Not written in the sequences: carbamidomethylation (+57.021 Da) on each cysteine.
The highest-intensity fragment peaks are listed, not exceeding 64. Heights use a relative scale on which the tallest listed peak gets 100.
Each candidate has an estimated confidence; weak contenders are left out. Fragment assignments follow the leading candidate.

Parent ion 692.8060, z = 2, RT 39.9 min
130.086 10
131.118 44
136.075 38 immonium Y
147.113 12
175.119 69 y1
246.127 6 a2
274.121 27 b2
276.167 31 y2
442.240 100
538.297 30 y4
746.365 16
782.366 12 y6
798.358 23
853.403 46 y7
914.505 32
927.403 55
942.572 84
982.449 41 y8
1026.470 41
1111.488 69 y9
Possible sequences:
1. LCEEAQ[+0.9840]DYVTR, 95%
Chemical formula: C57H89N15O23S
Matched intensity: 47%
Bond coverage: 7 of 10
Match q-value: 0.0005
Precursor neutral mass: 1383.597 Da

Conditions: The proteins had been digested by trypsin. The instrument used was Q Exactive.